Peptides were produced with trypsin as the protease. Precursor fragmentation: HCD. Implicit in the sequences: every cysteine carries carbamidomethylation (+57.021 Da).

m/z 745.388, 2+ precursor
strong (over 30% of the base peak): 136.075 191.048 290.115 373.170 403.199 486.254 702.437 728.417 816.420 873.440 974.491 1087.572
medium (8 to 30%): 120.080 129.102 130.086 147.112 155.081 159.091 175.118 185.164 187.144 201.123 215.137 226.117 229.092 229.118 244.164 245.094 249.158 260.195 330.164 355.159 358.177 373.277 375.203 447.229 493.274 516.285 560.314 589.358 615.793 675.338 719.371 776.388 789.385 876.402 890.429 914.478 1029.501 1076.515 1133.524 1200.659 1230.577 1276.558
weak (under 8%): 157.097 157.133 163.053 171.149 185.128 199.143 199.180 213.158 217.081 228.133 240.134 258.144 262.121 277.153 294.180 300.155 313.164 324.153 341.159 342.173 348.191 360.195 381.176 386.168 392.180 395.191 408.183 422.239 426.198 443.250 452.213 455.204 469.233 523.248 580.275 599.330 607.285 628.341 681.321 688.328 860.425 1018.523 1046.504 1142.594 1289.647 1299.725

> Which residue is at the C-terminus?
Lysine, i.e. K.

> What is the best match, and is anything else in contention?
[Carbamyl]-M[Oxidation]VIITGPPEAQFK - high

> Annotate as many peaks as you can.
147.112  y1+
294.180  y2+
422.239  y3+
493.274  y4+
719.371  y6+
816.420  y7+
873.440  y8+
974.491  y9+
1087.572  y10+
1200.659  y11+
1299.725  y12+
191.048  b1+
290.115  b2+
403.199  b3+
516.285  b4+
129.102  y1-H2O+
130.086  y1-NH3+
277.153  y2-NH3+
226.117  b2-CH4SO+
163.053  a1+
262.121  a2+
375.203  a3+
155.081  GP internal
185.164  VI-CO internal
187.144  IT-CO internal
213.158  VI internal
215.137  IT internal
324.153  PPE internal
381.176  GPPE internal
395.191  PPEA internal
426.198  PEAQ internal
523.248  PPEAQ internal
120.080  immonium F

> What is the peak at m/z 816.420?
The annotation at m/z 816.420 is y7+, which stands for the last 7 residues (PPEAQFK), charge 1+.

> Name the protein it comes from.
Insulin-like growth factor 2 mRNA-binding protein 1 (IGF2BP1, Q9NZI8), residues 453 to 465 (not unique: other genes encoding it, 2).